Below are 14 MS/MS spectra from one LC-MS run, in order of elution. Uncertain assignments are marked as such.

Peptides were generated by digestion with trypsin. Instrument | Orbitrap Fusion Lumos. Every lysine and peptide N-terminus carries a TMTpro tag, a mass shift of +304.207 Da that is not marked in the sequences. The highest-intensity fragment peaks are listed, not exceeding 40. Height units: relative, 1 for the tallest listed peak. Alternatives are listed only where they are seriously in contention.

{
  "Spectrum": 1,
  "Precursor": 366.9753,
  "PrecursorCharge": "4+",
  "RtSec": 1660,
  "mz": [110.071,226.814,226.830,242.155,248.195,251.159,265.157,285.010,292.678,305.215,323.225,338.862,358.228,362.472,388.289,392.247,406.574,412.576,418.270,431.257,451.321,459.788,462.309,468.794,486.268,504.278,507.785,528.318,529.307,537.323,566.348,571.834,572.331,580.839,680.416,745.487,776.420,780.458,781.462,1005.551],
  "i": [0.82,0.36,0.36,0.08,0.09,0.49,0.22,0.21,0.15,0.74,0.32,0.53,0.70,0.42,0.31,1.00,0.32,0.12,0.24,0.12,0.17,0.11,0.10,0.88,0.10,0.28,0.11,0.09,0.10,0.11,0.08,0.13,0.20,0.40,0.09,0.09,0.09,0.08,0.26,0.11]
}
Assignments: 451.321 is y1 +K, 566.348 is y2 +D, 418.270 is y4²⁺ +IR, 468.794 is y5²⁺ +T, 537.323 is y6²⁺ +H, 392.247 is b1 +S, 529.307 is b2 +H, 265.157 is b2²⁺, 507.785 is b6²⁺, 338.862 is b6³⁺, 459.788 is y5-H2O²⁺, 528.318 is y6-H2O²⁺, 362.472 is precursor-H2O⁴⁺, 486.268 is internal-TIRD, 110.071 is H immonium, 305.215 is cleaved tag
Ranked matches:
  SHTIRDK (firm)
Monoisotopic mass: 1463.8706 Da; Share of listed intensity explained: 51%; Backbone bonds with an ion: 5 of 6; Neutral mass: 1463.872 Da; Stretches of unproven order: I4-R5

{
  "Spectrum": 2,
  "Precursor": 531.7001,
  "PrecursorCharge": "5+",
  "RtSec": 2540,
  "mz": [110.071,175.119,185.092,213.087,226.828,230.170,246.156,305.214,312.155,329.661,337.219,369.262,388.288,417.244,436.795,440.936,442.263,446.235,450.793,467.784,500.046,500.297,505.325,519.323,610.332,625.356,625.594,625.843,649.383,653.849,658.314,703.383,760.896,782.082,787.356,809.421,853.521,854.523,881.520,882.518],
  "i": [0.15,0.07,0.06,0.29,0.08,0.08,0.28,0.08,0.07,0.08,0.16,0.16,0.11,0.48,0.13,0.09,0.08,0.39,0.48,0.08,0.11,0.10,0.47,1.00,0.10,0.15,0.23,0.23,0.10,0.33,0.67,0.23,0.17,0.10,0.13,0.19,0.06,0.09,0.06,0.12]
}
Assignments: 175.119 is y1 +R, 246.156 is y2 +A, 446.235 is y4 +AE, 658.314 is y6 +PD, 329.661 is y6²⁺, 787.356 is y7 +E, 610.332 is y8²⁺ +K, 653.849 is y9²⁺ +S, 703.383 is y10²⁺ +V, 760.896 is y11²⁺ +D, 809.421 is y12²⁺ +P, 369.262 is b1²⁺ +K, 450.793 is b2²⁺ +Y, 519.323 is b3²⁺ +H, 625.356 is b5²⁺ +PD, 417.244 is b5³⁺, 185.092 is internal-PD-CO, 213.087 is internal-PD, 312.155 is internal-PDV, 649.383 is internal-SKE, 110.071 is H immonium, 305.214 is cleaved tag
Ranked matches:
  KYHPDVSKEPDAEAR (firm)
Monoisotopic mass: 2653.4645 Da; Share of listed intensity explained: 70%; Backbone bonds with an ion: 12 of 14; Neutral mass: 2653.464 Da; Stretches of unproven order: P10-D11, A12-E13

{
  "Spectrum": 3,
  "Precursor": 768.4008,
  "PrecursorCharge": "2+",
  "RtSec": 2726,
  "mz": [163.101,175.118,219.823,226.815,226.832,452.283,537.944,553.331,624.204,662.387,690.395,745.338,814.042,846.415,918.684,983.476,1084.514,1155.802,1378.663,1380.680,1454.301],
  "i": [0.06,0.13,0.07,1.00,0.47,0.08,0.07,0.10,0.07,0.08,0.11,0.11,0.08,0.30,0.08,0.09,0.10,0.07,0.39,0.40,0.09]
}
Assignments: 175.118 is y1 +R, 846.415 is y8, 983.476 is y9 +H, 1084.514 is y10 +T, 452.283 is b1 +F, 553.331 is b2 +T, 690.395 is b3 +H, 662.387 is a3
Ranked matches:
  FTHPGTGEVMR (good)
Monoisotopic mass: 1534.7887 Da; Share of listed intensity explained: 25%; Backbone bonds with an ion: 4 of 10; Neutral mass: 1534.787 Da; Stretches of unproven order: P4-M10

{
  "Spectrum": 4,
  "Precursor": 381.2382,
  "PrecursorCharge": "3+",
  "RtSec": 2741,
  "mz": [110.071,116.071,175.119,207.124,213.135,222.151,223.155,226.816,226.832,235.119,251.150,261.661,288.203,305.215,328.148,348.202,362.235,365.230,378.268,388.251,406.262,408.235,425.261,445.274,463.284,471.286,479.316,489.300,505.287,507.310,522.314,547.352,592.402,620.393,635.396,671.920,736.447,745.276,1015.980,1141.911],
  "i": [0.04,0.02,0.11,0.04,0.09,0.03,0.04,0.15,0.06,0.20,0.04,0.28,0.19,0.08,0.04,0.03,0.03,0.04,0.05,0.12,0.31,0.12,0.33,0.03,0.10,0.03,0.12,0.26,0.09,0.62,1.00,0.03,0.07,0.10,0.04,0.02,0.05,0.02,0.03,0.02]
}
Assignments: 175.119 is y1 +R, 288.203 is y2 +I, 425.261 is y3 +H, 213.135 is y3²⁺, 522.314 is y4 +P, 261.661 is y4²⁺, 635.396 is y5 +L, 736.447 is y6 +T, 406.262 is b1 +T, 507.310 is b2 +T, 620.393 is b3 +L, 408.235 is y3-NH3, 505.287 is y4-NH3, 489.300 is b2-H2O, 378.268 is a1, 479.316 is a2, 592.402 is a3, 207.124 is internal-PH-CO, 223.155 is internal-HI-CO, 235.119 is internal-PH, 251.150 is internal-HI, 348.202 is internal-LPH, 110.071 is H immonium, 305.215 is cleaved tag
Ranked matches:
  TTLPHIR (firm)
Monoisotopic mass: 1140.6940 Da; Share of listed intensity explained: 85%; Backbone bonds with an ion: 6 of 6; Neutral mass: 1140.693 Da; Stretches of unproven order: none

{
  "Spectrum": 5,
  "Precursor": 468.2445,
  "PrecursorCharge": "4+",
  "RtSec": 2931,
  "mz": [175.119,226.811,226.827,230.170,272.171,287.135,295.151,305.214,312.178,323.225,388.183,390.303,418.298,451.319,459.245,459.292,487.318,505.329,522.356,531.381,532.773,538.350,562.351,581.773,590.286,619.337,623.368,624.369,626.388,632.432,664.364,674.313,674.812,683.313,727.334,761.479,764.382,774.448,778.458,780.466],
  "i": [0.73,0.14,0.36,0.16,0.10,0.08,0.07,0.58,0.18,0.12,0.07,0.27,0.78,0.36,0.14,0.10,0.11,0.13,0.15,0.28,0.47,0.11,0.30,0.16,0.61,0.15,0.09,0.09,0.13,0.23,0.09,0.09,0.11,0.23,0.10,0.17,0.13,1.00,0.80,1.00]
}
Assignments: 175.119 is y1 +R, 312.178 is y2 +H, 459.245 is y3 +F, 764.382 is y6 +GTF, 532.773 is y9²⁺ +SGR, 590.286 is y10²⁺ +D, 683.313 is y12²⁺ +GE, 418.298 is b1 +L, 505.329 is b2 +S, 562.351 is b3 +G, 295.151 is y2-NH3, 581.773 is y10-NH3²⁺, 674.313 is y12-H2O²⁺, 487.318 is b2-H2O, 390.303 is a1, 305.214 is cleaved tag, 674.812 is y12-H2O²⁺ isotope
Ranked matches:
  LSGEDSGRGTFFHR (firm)
Monoisotopic mass: 1868.9454 Da; Share of listed intensity explained: 46%; Backbone bonds with an ion: 9 of 13; Neutral mass: 1868.949 Da; Stretches of unproven order: S6-R8, G9-F11

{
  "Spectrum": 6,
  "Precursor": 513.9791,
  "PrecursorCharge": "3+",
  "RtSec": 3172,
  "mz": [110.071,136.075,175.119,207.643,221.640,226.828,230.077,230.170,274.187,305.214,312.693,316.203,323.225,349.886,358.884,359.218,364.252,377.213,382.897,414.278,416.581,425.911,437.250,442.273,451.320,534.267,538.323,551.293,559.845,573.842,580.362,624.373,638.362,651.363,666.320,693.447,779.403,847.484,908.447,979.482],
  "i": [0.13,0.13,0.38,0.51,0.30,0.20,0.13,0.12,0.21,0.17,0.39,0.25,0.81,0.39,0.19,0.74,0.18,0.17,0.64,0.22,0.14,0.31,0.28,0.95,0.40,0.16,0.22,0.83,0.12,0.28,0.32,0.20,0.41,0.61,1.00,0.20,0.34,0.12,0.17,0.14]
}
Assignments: 451.320 is y1 +K, 580.362 is y2 +E, 693.447 is y3 +L, 316.203 is y6³⁺ +GPV, 651.363 is b4, 847.484 is b6 +PV, 305.214 is cleaved tag
Ranked matches:
  TTSGPVLEK (good)
Monoisotopic mass: 1538.9165 Da; Share of listed intensity explained: 15%; Backbone bonds with an ion: 5 of 8; Neutral mass: 1538.915 Da; Stretches of unproven order: T1-S3, P5-V6

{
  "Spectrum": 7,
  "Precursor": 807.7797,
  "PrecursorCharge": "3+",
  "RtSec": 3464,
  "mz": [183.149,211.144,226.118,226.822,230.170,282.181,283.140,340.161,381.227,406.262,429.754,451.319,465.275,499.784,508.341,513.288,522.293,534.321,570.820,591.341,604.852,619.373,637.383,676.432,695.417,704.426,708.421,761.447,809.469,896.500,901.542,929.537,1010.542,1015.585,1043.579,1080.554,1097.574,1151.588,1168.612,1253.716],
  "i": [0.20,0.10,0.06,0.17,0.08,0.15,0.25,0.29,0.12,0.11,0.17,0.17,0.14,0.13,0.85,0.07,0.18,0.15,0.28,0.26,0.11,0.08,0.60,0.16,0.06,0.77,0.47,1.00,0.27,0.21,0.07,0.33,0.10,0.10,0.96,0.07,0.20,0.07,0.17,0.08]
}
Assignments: 451.319 is y1 +K, 508.341 is y2 +G, 637.383 is y3 +E, 708.421 is y4 +A, 809.469 is y5 +T, 896.500 is y6 +S, 1010.542 is y7 +N, 1097.574 is y8 +S, 1168.612 is y9 +A, 406.262 is b1 +T, 534.321 is b2 +Q, 591.341 is b3 +G, 704.426 is b4 +L, 761.447 is b5 +G, 929.537 is b7 +PA, 1043.579 is b8 +N, 1253.716 is b10 +PI, 619.373 is y3-H2O, 1080.554 is y8-NH3, 1151.588 is y9-NH3, 676.432 is a4, 901.542 is a7, 1015.585 is a8, 183.149 is internal-PI-CO, 211.144 is internal-PI, 226.118 is internal-GPA, 282.181 is internal-PIA, 283.140 is internal-PAN, 340.161 is internal-GPAN
Ranked matches:
  TQGLGPANPIASNSTAEGK (firm)
Monoisotopic mass: 2420.3156 Da; Share of listed intensity explained: 85%; Backbone bonds with an ion: 16 of 18; Neutral mass: 2420.317 Da; Stretches of unproven order: P6-A7, P9-I10

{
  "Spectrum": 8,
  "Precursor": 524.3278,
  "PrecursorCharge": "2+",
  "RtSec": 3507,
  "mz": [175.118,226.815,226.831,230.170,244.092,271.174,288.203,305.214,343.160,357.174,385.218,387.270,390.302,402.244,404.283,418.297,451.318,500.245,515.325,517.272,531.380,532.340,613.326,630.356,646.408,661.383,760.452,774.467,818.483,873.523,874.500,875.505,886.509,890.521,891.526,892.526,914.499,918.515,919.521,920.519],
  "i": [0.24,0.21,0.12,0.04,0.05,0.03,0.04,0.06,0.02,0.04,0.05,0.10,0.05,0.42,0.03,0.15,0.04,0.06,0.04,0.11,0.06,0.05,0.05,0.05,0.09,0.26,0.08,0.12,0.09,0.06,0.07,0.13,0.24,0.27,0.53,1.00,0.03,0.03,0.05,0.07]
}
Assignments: 175.118 is y1 +R, 402.244 is y4 +AGV, 517.272 is y5 +D, 630.356 is y6 +I, 418.297 is b1 +L, 531.380 is b2 +I, 646.408 is b3 +D, 774.467 is b5 +AG, 873.523 is b6 +V, 385.218 is y4-NH3, 500.245 is y5-NH3, 613.326 is y6-NH3, 390.302 is a1, 515.325 is precursor-H2O²⁺, 244.092 is internal-DAG, 343.160 is internal-DAGV, 357.174 is internal-IDAG, 305.214 is cleaved tag
Ranked matches:
  LIDAGVR (fair)
  LLDAGVR (speculative)
Mass alone cannot separate the I and L versions.
Neutral mass: 1046.641 Da

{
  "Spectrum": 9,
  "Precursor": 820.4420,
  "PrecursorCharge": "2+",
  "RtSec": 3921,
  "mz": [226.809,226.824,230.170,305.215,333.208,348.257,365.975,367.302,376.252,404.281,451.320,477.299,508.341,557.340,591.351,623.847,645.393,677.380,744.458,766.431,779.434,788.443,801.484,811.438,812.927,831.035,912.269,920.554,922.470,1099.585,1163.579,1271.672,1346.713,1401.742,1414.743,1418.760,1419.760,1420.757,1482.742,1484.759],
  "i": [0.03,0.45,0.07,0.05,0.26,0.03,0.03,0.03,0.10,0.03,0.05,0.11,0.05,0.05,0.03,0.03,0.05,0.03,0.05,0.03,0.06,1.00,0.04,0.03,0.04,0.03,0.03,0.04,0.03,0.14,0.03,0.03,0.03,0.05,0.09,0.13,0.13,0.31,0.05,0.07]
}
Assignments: 1163.579 is y11, 376.252 is b1 +A, 477.299 is b2 +T, 645.393 is b4 +PA, 744.458 is b5 +V, 801.484 is b6 +G, 1099.585 is y11-CH4SO, 348.257 is a1, 788.443 is precursor-CH4SO²⁺, 811.438 is precursor-H2O²⁺, 305.215 is cleaved tag
Ranked matches:
  ATPAVGFAM(+15.99)GLER (good)
Monoisotopic mass: 1638.8724 Da; Share of listed intensity explained: 42%; Backbone bonds with an ion: 5 of 12; Neutral mass: 1638.869 Da; Stretches of unproven order: P3-A4, F7-R13

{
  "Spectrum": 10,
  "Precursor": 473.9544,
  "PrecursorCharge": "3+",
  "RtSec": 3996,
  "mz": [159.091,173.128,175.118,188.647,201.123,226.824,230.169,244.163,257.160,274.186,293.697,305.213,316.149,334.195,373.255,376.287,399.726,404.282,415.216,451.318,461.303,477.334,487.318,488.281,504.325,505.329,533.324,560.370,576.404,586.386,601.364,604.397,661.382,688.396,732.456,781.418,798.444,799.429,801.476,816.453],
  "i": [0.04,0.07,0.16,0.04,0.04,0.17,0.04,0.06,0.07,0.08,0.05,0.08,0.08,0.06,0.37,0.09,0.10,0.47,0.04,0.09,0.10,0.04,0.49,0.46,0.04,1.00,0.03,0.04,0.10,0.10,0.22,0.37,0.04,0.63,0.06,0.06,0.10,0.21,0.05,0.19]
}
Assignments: 175.118 is y1 +R, 274.186 is y2 +V, 373.255 is y3 +V, 488.281 is y4 +D, 601.364 is y5 +L, 688.396 is y6 +S, 816.453 is y7 +Q, 404.282 is b1 +V, 505.329 is b2 +T, 604.397 is b3 +V, 732.456 is b4 +Q, 257.160 is y2-NH3, 798.444 is y7-H2O, 799.429 is y7-NH3, 399.726 is y7-H2O²⁺, 487.318 is b2-H2O, 586.386 is b3-H2O, 801.476 is b5-H2O, 376.287 is a1, 477.334 is a2, 576.404 is a3, 173.128 is internal-TV-CO, 201.123 is internal-TV, 316.149 is internal-SLD, 415.216 is internal-SLDV, 305.213 is cleaved tag
Ranked matches:
  VTVQSLDVVR (firm)
Monoisotopic mass: 1418.8418 Da; Share of listed intensity explained: 87%; Backbone bonds with an ion: 9 of 9; Neutral mass: 1418.841 Da; Stretches of unproven order: none

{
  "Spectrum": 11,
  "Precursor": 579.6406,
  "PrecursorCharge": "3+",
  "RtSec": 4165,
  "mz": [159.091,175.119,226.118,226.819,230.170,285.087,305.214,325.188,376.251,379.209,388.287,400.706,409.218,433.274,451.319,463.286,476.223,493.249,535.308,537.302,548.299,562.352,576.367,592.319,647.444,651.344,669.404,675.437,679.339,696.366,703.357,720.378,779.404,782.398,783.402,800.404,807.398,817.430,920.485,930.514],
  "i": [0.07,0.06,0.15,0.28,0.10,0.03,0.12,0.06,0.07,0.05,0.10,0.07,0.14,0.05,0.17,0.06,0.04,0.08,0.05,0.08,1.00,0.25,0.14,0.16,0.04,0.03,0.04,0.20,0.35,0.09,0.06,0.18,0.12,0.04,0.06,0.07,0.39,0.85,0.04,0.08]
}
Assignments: 175.119 is y1 +R, 379.209 is y3 +GF, 493.249 is y4 +N, 592.319 is y5 +V, 720.378 is y6 +Q, 817.430 is y7 +P, 409.218 is y7²⁺, 930.514 is y8 +L, 376.251 is b1 +A, 433.274 is b2 +G, 548.299 is b3 +D, 679.339 is b4 +M, 807.398 is b5 +Q, 920.485 is b6 +L, 476.223 is y4-NH3, 703.357 is y6-NH3, 800.404 is y7-NH3, 400.706 is y7-NH3²⁺, 651.344 is a4, 779.404 is a5, 226.118 is internal-PQ, 325.188 is internal-PQV, 305.214 is cleaved tag
Ranked matches:
  AGDMQLPQVNGFR (firm)
Monoisotopic mass: 1735.9000 Da; Share of listed intensity explained: 70%; Backbone bonds with an ion: 11 of 12; Neutral mass: 1735.900 Da; Stretches of unproven order: G11-F12

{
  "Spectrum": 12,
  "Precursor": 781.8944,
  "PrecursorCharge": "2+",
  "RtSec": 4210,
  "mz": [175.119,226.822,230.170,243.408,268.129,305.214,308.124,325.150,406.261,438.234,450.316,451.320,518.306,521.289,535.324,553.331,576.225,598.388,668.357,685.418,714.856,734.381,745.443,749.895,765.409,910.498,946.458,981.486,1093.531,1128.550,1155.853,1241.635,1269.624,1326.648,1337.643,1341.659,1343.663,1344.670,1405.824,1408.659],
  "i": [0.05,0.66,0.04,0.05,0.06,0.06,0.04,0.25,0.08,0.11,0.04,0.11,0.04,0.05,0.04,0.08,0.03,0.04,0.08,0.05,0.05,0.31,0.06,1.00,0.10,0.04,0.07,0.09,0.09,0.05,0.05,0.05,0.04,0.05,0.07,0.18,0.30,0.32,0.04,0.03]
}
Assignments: 175.119 is y1 +R, 406.261 is b1 +T, 553.331 is b2 +F, 765.409 is b4 +PD, 981.486 is b6 +SE, 1128.550 is b7 +F, 1241.635 is b8 +L, 518.306 is y4-CH4SO, 734.381 is y6-CH4SO, 946.458 is y8-CH4SO, 1093.531 is y9-CH4SO, 535.324 is b2-H2O, 749.895 is precursor-CH4SO²⁺, 305.214 is cleaved tag
Ranked matches:
  TFPDSEFLM(+15.99)R (good)
Monoisotopic mass: 1561.7771 Da; Share of listed intensity explained: 43%; Backbone bonds with an ion: 7 of 9; Neutral mass: 1561.774 Da; Stretches of unproven order: P3-D4, S5-E6

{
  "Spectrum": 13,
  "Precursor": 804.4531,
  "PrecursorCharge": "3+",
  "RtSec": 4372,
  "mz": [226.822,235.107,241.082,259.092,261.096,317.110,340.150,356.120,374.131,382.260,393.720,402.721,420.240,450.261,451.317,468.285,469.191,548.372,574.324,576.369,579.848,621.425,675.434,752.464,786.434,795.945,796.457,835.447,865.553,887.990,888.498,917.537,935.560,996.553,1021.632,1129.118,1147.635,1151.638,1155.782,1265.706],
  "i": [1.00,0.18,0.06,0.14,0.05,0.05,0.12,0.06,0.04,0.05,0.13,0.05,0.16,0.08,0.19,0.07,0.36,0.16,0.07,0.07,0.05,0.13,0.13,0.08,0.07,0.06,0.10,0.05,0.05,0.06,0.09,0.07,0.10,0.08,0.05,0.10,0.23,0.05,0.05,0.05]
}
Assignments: 382.260 is y4²⁺, 935.560 is y6 +GD, 468.285 is y6²⁺, 1147.635 is y8 +PD, 574.324 is y8²⁺, 996.553 is y16²⁺, 420.240 is b1 +D, 917.537 is b6, 1151.638 is b8 +YA, 795.945 is y12-NH3²⁺, 786.434 is b5-H2O
Ranked matches:
  DPSLSLYAIPDGDVKGR (good)
Monoisotopic mass: 2410.3353 Da; Share of listed intensity explained: 21%; Backbone bonds with an ion: 6 of 16; Neutral mass: 2410.337 Da; Stretches of unproven order: P2-L6, Y7-A8, P10-D11, G12-D13, V14-R17

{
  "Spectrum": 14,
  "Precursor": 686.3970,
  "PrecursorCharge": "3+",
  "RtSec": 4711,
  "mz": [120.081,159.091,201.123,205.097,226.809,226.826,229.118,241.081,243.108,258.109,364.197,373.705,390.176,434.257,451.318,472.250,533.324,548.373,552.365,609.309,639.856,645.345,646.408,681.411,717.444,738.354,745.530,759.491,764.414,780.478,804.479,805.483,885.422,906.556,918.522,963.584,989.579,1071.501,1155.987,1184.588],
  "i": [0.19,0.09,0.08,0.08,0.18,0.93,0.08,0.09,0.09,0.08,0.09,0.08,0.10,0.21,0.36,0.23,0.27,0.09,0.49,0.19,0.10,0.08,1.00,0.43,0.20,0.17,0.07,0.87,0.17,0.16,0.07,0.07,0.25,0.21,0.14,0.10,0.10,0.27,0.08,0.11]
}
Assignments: 451.318 is y1 +K, 552.365 is y2 +T, 681.411 is y3 +E, 780.478 is y4 +V, 434.257 is b1 +E, 533.324 is b2 +V, 646.408 is b3 +L, 759.491 is b4 +I, 906.556 is b5 +F, 963.584 is b6 +G, 201.123 is internal-EV-CO, 205.097 is internal-FG, 229.118 is internal-EV, 243.108 is internal-GGQ, 258.109 is internal-QE, 390.176 is internal-FGGQ, 120.081 is F immonium
Ranked matches:
  EVLIFGGQEVETK (firm)
Monoisotopic mass: 2056.1702 Da; Share of listed intensity explained: 55%; Backbone bonds with an ion: 10 of 12; Neutral mass: 2056.169 Da; Stretches of unproven order: G7-E9